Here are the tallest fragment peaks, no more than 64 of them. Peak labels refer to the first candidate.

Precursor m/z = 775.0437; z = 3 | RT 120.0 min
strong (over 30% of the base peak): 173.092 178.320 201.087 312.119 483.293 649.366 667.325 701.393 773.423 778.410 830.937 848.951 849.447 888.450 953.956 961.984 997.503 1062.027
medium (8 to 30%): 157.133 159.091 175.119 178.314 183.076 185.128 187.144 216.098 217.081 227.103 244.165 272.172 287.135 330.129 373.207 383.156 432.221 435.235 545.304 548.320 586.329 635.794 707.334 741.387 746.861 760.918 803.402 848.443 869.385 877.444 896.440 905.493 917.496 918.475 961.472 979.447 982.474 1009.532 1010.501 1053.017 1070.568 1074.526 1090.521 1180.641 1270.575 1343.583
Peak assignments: y1 +R (175.119); y2 +P (272.172); y3 +Y (435.235); y4 +I (548.320); y5 +T (649.366); y6 +E (778.410); y7 +A (849.447); y13++ (773.423); y14++ +D (830.937); y15++ +D (888.450); y16++ +F (961.984); y17++ +A (997.503); y18++ +E (1062.027); b2 +EA (201.087); b3 +E (330.129); y18-H2O++ (1053.017); b2-H2O (183.076); b3-H2O (312.119); b4-H2O (383.156); b12-H2O (1343.583); a2 (173.092); int LA-CO (157.133); int LA (185.128)
Best hit: EAEAFDDQRGLELAETIYPR, medium, 75%; or EAEAFDDQRGLELAETLYPR, very low, 25%
These differ only by I and L, which have the same mass.
Precursor neutral mass: 2322.109 Da

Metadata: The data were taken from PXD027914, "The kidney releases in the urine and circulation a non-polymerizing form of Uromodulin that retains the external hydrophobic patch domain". Cleaved with trypsin. Ion dissociation was performed by HCD.